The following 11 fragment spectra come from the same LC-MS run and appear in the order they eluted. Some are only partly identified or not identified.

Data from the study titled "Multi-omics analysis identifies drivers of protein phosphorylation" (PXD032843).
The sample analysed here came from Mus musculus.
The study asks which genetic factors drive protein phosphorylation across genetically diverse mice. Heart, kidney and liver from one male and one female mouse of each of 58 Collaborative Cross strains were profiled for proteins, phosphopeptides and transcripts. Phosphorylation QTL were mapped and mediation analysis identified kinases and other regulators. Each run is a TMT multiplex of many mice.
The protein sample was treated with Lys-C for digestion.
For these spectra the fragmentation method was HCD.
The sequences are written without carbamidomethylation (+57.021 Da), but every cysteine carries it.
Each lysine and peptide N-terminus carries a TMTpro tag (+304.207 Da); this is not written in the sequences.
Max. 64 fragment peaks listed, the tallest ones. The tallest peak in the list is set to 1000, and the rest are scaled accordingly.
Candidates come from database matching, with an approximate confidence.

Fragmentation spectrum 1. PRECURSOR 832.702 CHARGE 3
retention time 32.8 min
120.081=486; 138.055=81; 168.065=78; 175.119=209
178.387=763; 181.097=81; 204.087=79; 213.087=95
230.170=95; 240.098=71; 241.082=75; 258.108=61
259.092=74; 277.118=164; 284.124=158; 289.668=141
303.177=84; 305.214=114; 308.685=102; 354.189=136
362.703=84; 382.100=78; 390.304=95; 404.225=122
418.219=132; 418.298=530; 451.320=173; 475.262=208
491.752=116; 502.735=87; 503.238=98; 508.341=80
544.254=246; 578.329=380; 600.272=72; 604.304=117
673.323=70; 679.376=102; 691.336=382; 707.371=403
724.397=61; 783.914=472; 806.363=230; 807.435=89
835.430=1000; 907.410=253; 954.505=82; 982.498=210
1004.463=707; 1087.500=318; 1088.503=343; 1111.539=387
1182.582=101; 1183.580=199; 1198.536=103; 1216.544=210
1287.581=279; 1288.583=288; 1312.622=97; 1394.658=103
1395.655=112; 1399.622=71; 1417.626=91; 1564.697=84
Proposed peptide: ICEQFEAET(+79.97)PTDSEATQR
Assignment confidence: 99%
Modified residues: phosphorylation on T9 | Bonds covered: 16 of 17 | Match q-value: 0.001 | Taxon: Mus musculus | Measured neutral mass: 2495.084 Da | Termini: one end was not made by the enzyme
Assignments:
175.119: y1
303.177: y2
404.225: y3
475.262: y4
604.304: y5
691.336: y6
806.363: y7
907.410: y8
1004.463: y9
502.735: y9 2+
418.298: b1
578.329: b2
707.371: b3
835.430: b4
982.498: b5
1111.539: b6
1182.582: b7
673.323: y6-H2O
1087.500: y10-H3PO4
544.254: y10-H3PO4 2+
1216.544: y11-H3PO4
1287.581: y12-H3PO4
1394.658: b9-H3PO4
390.304: a1
679.376: a3
807.435: a4
954.505: a5
240.098: internal-EQ-H2O
258.108: internal-EQ
277.118: internal-FE
382.100: internal-AET(+79.97)
120.081: Imm-F
305.214: intact tag
503.238: y9 2+ iso1
1088.503: y10-H3PO4 iso1
1288.583: y12-H3PO4 iso1
1395.655: b9-H3PO4 iso1

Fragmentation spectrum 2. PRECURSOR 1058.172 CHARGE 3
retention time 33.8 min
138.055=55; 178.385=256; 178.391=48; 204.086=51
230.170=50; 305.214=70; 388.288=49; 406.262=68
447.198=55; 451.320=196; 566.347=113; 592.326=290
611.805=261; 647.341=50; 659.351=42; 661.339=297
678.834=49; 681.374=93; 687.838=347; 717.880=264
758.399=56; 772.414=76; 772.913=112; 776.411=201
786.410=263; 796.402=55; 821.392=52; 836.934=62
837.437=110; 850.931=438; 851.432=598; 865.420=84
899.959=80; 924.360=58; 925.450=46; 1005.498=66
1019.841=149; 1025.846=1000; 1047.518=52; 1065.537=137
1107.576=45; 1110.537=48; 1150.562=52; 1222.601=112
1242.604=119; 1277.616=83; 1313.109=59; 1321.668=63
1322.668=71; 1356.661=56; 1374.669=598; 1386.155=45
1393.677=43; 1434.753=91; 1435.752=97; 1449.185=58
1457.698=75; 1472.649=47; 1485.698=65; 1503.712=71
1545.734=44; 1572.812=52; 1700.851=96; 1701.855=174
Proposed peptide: TGEPSPPHDVLHEPPDTVS(+79.97)DDDK
Assignment confidence: 90%
Alternative assignments: TGEPSPPHDVLHEPPDT(+79.97)VSDDDK [10%]
Positional isomers that this scan does not fully resolve.
Modified residues: phosphorylation on S19 | Bonds covered: 14 of 22 | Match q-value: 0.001 | Taxon: Mus musculus | Measured neutral mass: 3171.494 Da | Termini: one end was not made by the enzyme
Assignments, taking the likeliest candidate:
451.320: y1
566.347: y2
681.374: y3
796.402: y4
1472.649: y10
406.262: b1
592.326: b3
776.411: b5
1107.576: b8
1222.601: b9
611.805: b9 2+
1321.668: b10
661.339: b10 2+
1434.753: b11
717.880: b11 2+
786.410: b12 2+
1700.851: b13
850.931: b13 2+
1005.498: b16 2+
865.420: y5-H3PO4
1065.537: y7-H3PO4
1277.616: y9-H3PO4
1374.669: y10-H3PO4
687.838: y10-H3PO4 2+
1503.712: y11-H3PO4
758.399: b5-H2O
447.198: internal-PPHD
659.351: internal-PPHDVL
305.214: intact tag
851.432: b13 2+ iso1
1322.668: b10 iso1
1435.752: b11 iso1
1701.855: b13 iso1

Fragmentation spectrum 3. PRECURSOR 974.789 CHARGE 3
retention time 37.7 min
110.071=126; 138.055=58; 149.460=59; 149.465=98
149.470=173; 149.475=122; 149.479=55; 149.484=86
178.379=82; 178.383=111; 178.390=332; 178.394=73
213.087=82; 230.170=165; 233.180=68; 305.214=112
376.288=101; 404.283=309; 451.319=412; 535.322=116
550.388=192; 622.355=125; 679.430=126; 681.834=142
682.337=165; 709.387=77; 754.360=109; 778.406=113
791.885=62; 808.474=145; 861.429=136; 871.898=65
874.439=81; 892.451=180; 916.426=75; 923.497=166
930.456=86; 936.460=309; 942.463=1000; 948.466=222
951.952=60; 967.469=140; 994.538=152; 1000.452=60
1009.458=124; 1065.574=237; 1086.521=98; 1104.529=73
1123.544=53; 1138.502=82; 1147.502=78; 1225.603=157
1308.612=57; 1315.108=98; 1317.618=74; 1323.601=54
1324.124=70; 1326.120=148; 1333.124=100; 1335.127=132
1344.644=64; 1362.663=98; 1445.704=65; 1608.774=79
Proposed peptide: VMSSS(+79.97)NPDLTGSHCAADEEVK
Assignment confidence: 85%
Alternative assignments: VMSS(+79.97)SNPDLTGSHCAADEEVK [5%]
Positional isomers that this scan does not fully resolve.
Modified residues: phosphorylation on S5 | Bonds covered: 13 of 20 | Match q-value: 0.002 | Taxon: Mus musculus | Measured neutral mass: 2921.345 Da | Termini: one end was not made by the enzyme
Assignments, taking the likeliest candidate:
451.319: y1
550.388: y2
679.430: y3
808.474: y4
923.497: y5
994.538: y6
1065.574: y7
1225.603: y8
1362.663: y9
681.834: y9 2+
404.283: b1
535.322: b2
622.355: b3
709.387: b4
1344.644: y9-H2O
778.406: b5-H3PO4
892.451: b6-H3PO4
1104.529: b8-H3PO4
376.288: a1
110.071: Imm-H
305.214: intact tag
682.337: y9 2+ iso1

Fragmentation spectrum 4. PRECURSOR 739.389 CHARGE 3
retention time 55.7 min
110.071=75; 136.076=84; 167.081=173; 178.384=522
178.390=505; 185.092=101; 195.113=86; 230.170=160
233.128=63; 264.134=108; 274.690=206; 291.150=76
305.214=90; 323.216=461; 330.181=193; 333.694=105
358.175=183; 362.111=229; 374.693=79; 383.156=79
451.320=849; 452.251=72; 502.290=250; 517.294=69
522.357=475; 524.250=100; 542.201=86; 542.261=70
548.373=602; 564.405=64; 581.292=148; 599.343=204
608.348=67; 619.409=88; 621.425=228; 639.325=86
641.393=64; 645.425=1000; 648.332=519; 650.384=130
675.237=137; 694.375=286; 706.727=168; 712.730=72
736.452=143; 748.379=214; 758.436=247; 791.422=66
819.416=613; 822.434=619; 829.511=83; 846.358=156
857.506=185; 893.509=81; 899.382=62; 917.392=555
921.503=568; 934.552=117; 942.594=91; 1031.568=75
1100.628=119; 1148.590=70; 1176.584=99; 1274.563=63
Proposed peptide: M(+15.99)EIQVPPS(+79.97)PTDVAK
Assignment confidence: 95%
Modified residues: oxidation on M1 and phosphorylation on S8 | Bonds covered: 10 of 13 | Taxon: Mus musculus | Measured neutral mass: 2215.145 Da | Termini: one end was not made by the enzyme
Assignments:
451.320: y1
522.357: y2
621.425: y3
736.452: y4
934.552: y6
648.332: y9 2+
452.251: b1
581.292: b2
694.375: b3
822.434: b4
921.503: b5
502.290: y7-H3PO4 2+
1100.628: y8-H3PO4
599.343: y9-H3PO4 2+
639.325: y9-H2O 2+
517.294: b2-CH4SO
758.436: b4-CH4SO
857.506: b5-CH4SO
893.509: a5
706.727: parent-H3PO4 3+
362.111: internal-PPS(+79.97)
675.237: internal-PPS(+79.97)PTD
305.214: intact tag

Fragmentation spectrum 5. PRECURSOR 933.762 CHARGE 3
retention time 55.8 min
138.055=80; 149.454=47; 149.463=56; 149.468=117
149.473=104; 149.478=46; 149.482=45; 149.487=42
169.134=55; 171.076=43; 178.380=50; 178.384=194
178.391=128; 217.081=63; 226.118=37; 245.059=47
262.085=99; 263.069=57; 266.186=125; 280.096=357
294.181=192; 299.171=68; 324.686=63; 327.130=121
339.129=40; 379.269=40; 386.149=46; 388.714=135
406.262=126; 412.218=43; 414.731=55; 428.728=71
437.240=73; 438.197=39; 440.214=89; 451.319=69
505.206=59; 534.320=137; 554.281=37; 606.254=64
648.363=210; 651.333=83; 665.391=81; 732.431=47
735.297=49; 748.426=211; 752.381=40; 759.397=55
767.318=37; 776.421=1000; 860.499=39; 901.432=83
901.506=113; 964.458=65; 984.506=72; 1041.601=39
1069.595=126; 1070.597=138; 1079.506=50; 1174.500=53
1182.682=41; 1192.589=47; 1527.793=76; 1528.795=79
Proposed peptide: TQNQPPVLEDTPDNIETGS(+79.97)VCT
Assignment confidence: 55%
Alternative assignments: TQNQPPVLEDTPDNIET(+79.97)GSVCT [30%]; TQNQPPVLEDT(+79.97)PDNIETGSVCT [15%]
Positional isomers that this scan does not fully resolve.
Taxon: Mus musculus | Measured neutral mass: 2798.264 Da
Assignments, taking the likeliest candidate:
280.096: y2
406.262: b1
534.320: b2
648.363: b3
776.421: b4
1069.595: b7
1182.682: b8
1527.793: b11
262.085: y2-H2O
505.206: y5-H3PO4
606.254: y6-H3PO4
735.297: y7-H3PO4
1174.500: y11-H3PO4
759.397: b4-NH3
748.426: a4
1041.601: a7
294.181: internal-PPV
327.130: internal-PDN
440.214: internal-PDNI
554.281: internal-PVLED
651.333: internal-PPVLED
1070.597: b7 iso1
1528.795: b11 iso1

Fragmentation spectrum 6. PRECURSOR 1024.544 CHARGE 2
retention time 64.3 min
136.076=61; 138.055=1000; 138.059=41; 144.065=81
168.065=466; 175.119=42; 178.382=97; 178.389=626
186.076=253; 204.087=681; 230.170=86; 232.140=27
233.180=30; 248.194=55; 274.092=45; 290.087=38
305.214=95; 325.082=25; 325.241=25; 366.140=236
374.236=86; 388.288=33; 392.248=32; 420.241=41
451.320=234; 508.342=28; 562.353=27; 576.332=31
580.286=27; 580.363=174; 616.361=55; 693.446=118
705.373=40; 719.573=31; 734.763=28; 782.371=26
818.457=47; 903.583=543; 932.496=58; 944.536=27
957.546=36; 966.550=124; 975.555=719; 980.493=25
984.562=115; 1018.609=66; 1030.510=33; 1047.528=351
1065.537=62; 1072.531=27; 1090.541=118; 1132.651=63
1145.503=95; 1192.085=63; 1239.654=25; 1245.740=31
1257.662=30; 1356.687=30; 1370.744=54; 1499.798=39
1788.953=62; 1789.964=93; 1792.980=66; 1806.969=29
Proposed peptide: STT(+79.97)ELNDPLIEK
Assignment confidence: 40%
Alternative assignments: ST(+79.97)TELNDPLIEK [30%]; S(+79.97)TTELNDPLIEK [25%]
Positional isomers that this scan does not fully resolve.
Taxon: Mus musculus | Measured neutral mass: 2047.073 Da
Assignments, taking the likeliest candidate:
451.320: y1
580.363: y2
693.446: y3
903.583: y5
1018.609: y6
1132.651: y7
1245.740: y8
392.248: b1
1145.503: b7
562.353: y2-H2O
576.332: b3-H3PO4
705.373: b4-H3PO4
818.457: b5-H3PO4
932.496: b6-H3PO4
1047.528: b7-H3PO4
1257.662: b9-H3PO4
1370.744: b10-H3PO4
1499.798: b11-H3PO4
975.555: parent-H3PO4 2+
305.214: intact tag

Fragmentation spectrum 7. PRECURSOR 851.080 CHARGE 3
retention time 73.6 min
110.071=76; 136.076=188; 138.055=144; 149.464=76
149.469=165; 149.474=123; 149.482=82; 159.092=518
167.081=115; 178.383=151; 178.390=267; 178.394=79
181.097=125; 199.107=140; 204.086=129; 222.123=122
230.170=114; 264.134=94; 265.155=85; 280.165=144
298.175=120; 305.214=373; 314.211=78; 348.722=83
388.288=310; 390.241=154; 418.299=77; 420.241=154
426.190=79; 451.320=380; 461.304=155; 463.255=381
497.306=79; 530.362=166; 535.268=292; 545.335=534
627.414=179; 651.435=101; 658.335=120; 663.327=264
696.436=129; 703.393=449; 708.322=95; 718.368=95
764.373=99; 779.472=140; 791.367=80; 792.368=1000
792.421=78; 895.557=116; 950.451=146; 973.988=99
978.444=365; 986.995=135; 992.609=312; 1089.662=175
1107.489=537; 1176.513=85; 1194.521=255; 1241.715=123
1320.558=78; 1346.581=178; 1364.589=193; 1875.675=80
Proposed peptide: DDQEWESTS(+79.97)PPKPTVF
Assignment confidence: 85%
Alternative assignments: DDQEWEST(+79.97)SPPKPTVF [15%]
Positional isomers that this scan does not fully resolve.
Modified residues: phosphorylation on S9 | Bonds covered: 12 of 15 | Taxon: Mus musculus | Measured neutral mass: 2550.218 Da | Termini: one end was not made by the enzyme
Assignments, taking the likeliest candidate:
265.155: y2
463.255: y4
895.557: y5
992.609: y6
1089.662: y7
545.335: y7 2+
420.241: b1
535.268: b2
663.327: b3
792.368: b4
978.444: b5
1107.489: b6
1194.521: b7
1176.513: b7-H2O
1364.589: b9-H3PO4
764.373: a4
950.451: a5
181.097: internal-PT-H2O
199.107: internal-PT
280.165: internal-PTV-H2O
298.175: internal-PTV
530.362: internal-PK
627.414: internal-PPK
159.092: Imm-W
305.214: intact tag

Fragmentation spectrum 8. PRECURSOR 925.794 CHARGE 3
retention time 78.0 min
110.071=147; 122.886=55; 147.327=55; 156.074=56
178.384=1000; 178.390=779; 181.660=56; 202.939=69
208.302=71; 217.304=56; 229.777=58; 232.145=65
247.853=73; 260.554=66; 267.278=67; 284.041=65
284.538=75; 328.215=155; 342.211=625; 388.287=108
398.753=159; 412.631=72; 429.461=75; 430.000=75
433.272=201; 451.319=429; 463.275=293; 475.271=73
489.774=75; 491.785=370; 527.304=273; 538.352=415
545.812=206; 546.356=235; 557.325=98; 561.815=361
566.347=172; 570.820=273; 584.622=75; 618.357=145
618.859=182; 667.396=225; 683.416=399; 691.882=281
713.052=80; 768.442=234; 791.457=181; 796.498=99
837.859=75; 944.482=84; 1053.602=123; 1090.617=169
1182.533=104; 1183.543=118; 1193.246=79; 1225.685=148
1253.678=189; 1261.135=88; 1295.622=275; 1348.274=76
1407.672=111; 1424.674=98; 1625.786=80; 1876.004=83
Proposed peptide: QLHIEGASLELS(+79.97)DDDTESK
Assignment confidence: 95%
Modified residues: phosphorylation on S12 | Bonds covered: 13 of 18 | Taxon: Mus musculus | Measured neutral mass: 2774.360 Da | Termini: one end was not made by the enzyme
Assignments:
451.319: y1
538.352: y2
667.396: y3
768.442: y4
433.272: b1
546.356: b2
683.416: b3
342.211: b3 2+
796.498: b4
398.753: b4 2+
463.275: b5 2+
491.785: b6 2+
1053.602: b7
527.304: b7 2+
570.820: b8 2+
691.882: b10 2+
1182.533: y8-H3PO4
1295.622: y9-H3PO4
1424.674: y10-H3PO4
561.815: b8-H2O 2+
618.357: b9-H2O 2+
110.071: Imm-H
618.859: b9-H2O 2+ iso1
1183.543: y8-H3PO4 iso1

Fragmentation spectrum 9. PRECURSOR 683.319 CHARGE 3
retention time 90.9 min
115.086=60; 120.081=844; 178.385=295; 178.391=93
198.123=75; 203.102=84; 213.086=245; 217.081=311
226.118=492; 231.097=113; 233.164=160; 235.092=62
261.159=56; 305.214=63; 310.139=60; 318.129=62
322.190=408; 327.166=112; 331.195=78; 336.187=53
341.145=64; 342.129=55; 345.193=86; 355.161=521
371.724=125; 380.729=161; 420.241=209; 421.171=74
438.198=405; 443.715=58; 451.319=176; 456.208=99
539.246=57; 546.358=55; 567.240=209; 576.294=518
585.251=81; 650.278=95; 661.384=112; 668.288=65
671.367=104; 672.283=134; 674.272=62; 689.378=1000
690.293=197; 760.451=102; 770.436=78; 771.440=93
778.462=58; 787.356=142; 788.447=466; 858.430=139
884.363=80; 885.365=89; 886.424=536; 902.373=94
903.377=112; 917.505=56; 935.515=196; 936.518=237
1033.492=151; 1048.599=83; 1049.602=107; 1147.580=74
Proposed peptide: DSS(+79.97)LVFLPDPQETES
Assignment confidence: 50%
Alternative assignments: DS(+79.97)SLVFLPDPQETES [50%]
Positional isomers that this scan does not fully resolve.
Taxon: Mus musculus | Measured neutral mass: 2046.935 Da
Assignments, taking the likeliest candidate:
235.092: y2
690.293: y6
902.373: y8
420.241: b1
674.272: b3
787.356: b4
886.424: b5
1033.492: b6
217.081: y2-H2O
318.129: y3-H2O
672.283: y6-H2O
884.363: y8-H2O
576.294: b3-H3PO4
689.378: b4-H3PO4
788.447: b5-H3PO4
935.515: b6-H3PO4
1048.599: b7-H3PO4
858.430: a5
198.123: internal-PQ-CO
203.102: internal-ET-CO
213.086: internal-PD
226.118: internal-PQ
231.097: internal-ET
233.164: internal-FL-CO
261.159: internal-FL
310.139: internal-PDP
341.145: internal-DPQ
355.161: internal-PQE
438.198: internal-PDPQ
456.208: internal-PQET
567.240: internal-PDPQE
585.251: internal-PQETE
668.288: internal-PDPQET
120.081: Imm-F
305.214: intact tag
885.365: y8-H2O iso1
1049.602: b7-H3PO4 iso1

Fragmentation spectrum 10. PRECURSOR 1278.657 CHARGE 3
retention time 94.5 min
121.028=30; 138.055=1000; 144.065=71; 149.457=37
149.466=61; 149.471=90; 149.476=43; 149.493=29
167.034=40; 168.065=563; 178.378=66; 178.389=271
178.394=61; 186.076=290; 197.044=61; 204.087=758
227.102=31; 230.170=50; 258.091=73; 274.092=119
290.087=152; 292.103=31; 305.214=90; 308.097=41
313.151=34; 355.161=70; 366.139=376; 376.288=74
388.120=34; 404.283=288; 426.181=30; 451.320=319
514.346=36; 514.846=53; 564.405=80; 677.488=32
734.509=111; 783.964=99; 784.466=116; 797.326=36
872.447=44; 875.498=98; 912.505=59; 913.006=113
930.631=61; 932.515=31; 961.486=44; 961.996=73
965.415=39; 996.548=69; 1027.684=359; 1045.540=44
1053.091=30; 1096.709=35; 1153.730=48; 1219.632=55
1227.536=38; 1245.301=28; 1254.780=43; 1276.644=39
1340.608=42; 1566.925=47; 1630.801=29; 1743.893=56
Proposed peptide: VPM(+15.99)AGVGGTEGPEQLPAPCPSQTGS(+79.97)PPVGLIK isolated at M+1
Assignment confidence: 95%
Modified residues: oxidation on M3 and phosphorylation on S25 | Bonds covered: 14 of 31 | Taxon: Mus musculus | Measured neutral mass: 3832.949 Da (M+1 peak)
Assignments:
451.320: y1
564.405: y2
677.488: y3
734.509: y4
930.631: y6
1027.684: y7
514.346: y7 2+
961.486: y15 2+
1045.540: y17 2+
404.283: b1
875.498: b6
932.515: b7
1219.632: b10
1276.644: b11
1630.801: b14
1743.893: b15
1096.709: y8-H3PO4
1153.730: y9-H3PO4
1254.780: y10-H3PO4
1566.925: y13-H3PO4
783.964: y13-H3PO4 2+
912.505: y15-H3PO4 2+
996.548: y17-H3PO4 2+
1053.091: y18-H3PO4 2+
376.288: a1
313.151: internal-PSQ
355.161: internal-PEQ
426.181: internal-PAPC
305.214: intact tag
514.846: y7 2+ iso1
784.466: y13-H3PO4 2+ iso1
913.006: y15-H3PO4 2+ iso1
961.996: y15 2+ iso1

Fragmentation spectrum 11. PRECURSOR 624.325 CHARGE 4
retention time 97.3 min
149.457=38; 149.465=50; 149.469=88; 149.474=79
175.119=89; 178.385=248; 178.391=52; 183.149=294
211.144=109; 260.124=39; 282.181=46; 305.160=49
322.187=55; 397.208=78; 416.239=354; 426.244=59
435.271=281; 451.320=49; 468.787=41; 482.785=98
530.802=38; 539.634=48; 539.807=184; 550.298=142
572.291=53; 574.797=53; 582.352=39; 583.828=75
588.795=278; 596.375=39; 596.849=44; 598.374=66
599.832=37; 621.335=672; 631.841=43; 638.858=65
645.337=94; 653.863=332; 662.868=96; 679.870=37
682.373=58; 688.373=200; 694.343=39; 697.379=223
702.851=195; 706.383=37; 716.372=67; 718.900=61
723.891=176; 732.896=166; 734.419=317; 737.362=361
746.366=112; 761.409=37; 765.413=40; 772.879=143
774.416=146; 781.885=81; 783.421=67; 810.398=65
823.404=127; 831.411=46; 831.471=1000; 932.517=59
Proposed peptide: HRPSS(+79.97)LNLDSATPIADLFR
Assignment confidence: 55%
Alternative assignments: HRPS(+79.97)SLNLDSATPIADLFR [45%]
Positional isomers that this scan does not fully resolve.
Taxon: Mus musculus | Measured neutral mass: 2493.271 Da
Assignments, taking the likeliest candidate:
175.119: y1
322.187: y2
435.271: y3
550.298: y4
621.335: y5
734.419: y6
831.471: y7
416.239: y7 2+
932.517: y8
598.374: b2
588.795: b7 2+
645.337: b8 2+
702.851: b9 2+
746.366: b10 2+
781.885: b11 2+
305.160: y2-NH3
426.244: b5-H3PO4 2+
482.785: b6-H3PO4 2+
539.807: b7-H3PO4 2+
653.863: b9-H3PO4 2+
694.343: b9-NH3 2+
697.379: b10-H3PO4 2+
737.362: b10-H2O 2+
732.896: b11-H3PO4 2+
772.879: b11-H2O 2+
783.421: b12-H3PO4 2+
823.404: b12-H2O 2+
599.832: parent-H3PO4 4+
183.149: internal-PI-CO
211.144: internal-PI
260.124: internal-SAT
282.181: internal-PIA
397.208: internal-PIAD